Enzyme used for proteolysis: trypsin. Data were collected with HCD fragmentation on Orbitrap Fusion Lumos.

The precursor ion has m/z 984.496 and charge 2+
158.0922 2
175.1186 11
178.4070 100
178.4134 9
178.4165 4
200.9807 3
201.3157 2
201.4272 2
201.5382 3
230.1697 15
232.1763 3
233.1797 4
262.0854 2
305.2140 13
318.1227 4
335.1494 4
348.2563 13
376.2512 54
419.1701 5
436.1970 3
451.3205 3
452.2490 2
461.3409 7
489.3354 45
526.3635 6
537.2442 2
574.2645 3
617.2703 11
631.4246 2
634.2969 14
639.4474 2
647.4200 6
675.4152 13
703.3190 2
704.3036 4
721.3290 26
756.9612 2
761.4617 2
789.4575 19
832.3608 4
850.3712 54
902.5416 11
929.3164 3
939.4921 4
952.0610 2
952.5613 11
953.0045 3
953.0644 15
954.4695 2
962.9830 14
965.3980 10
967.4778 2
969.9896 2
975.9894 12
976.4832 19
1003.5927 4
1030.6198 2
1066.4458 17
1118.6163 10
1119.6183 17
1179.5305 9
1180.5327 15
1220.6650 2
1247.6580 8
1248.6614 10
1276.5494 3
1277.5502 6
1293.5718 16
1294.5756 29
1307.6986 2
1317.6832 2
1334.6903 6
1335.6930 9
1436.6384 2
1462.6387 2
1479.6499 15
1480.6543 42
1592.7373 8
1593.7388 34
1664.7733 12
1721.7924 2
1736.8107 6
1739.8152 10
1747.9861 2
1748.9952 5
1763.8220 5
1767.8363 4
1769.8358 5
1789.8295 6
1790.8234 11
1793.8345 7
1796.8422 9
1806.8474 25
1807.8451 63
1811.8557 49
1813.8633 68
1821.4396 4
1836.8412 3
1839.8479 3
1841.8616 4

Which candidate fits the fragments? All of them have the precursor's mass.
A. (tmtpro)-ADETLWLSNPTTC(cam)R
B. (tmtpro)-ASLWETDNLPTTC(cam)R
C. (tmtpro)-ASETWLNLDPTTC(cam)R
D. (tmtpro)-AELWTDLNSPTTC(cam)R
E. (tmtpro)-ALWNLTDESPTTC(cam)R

E, i.e. (tmtpro)-ALWNLTDESPTTC(cam)R. Count of matched b and y ions: 10 for A, 9 for B, 9 for C, 11 for D and 22 for E.

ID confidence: 0.99
Fragment ions:
158.0922 y(1)-NH3
175.1186 y(1)
305.2140 cleaved tag
318.1227 y(2)-NH3
335.1494 y(2)
348.2563 a(1)
376.2512 b(1)
419.1701 y(3)-NH3
436.1970 y(3)
461.3409 a(2)
489.3354 b(2)
537.2442 y(4)
617.2703 y(5)-NH3
634.2969 y(5)
647.4200 a(3)
675.4152 b(3)
703.3190 y(6)-H2O
704.3036 y(6)-NH3
721.3290 y(6)
761.4617 a(4)
789.4575 b(4)
832.3608 y(7)-H2O
850.3712 y(7)
902.5416 b(5)
965.3980 y(8)
975.9894 p-NH3++
976.4832 p-NH3++ 13C
1003.5927 b(6)
1066.4458 y(9)
1118.6163 b(7)
1179.5305 y(10)
1247.6580 b(8)
1248.6614 b(8) 13C
1276.5494 y(11)-NH3
1293.5718 y(11)
1334.6903 b(9)
1335.6930 b(9) 13C
1462.6387 y(12)-NH3
1479.6499 y(12)
1592.7373 y(13)